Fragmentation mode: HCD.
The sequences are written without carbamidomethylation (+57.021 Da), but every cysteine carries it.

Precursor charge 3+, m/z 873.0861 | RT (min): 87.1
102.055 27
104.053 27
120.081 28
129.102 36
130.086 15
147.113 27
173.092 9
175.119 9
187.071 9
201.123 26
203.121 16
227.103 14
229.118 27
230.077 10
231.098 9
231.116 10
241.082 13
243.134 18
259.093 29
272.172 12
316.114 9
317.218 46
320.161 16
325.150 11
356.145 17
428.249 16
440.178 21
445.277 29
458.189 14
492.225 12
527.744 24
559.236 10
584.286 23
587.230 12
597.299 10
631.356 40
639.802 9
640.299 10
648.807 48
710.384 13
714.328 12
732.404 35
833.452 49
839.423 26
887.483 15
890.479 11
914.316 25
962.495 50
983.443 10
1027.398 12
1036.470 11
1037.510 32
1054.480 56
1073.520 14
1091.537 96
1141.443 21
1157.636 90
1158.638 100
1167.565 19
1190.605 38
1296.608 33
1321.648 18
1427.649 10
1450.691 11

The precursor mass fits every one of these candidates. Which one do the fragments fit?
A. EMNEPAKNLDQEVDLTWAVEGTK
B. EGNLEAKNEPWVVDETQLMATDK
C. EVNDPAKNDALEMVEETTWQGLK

Answer: C
Looking at matched b and y ions, we get 1 for A, 2 for B and 23 for C.

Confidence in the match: 0.99
Peaks accounted for: 102.06: a_1+, 104.05: Imm-M, 129.10: y_1-H2O+, 130.09: y_1-NH3+, 147.11: y_1+, 187.07: internal-DA, 201.12: a_2+, 203.12: internal-MV-CO, 229.12: b_2+, 230.08: internal-ND, 231.10: internal-ET, 231.12: internal-MV, 241.08: internal-EE-H2O, 243.13: internal-LE, 259.09: internal-EE, 317.22: y_3+, 325.15: b_3-H2O+, 428.25: y_4-NH3+, 440.18: b_4-H2O+, 445.28: y_4+, 458.19: b_4+, 492.23: b_9++, 527.74: b_10++, 584.29: b_11++, 597.30: internal-PAKNDA, 631.36: y_5+, 639.80: b_12-H2O++, 640.30: b_12-NH3++, 648.81: b_12++, 714.33: b_13++, 732.40: y_6+, 833.45: y_7+, 962.50: y_8+, 983.44: b_9+, 1036.47: b_10-H2O+, 1054.48: b_10+, 1073.52: y_9-H2O+, 1091.54: y_9+, 1167.57: b_11+, 1190.61: y_10+, 1296.61: b_12+, 1321.65: y_11+, 1427.65: b_13+, 1450.69: y_12+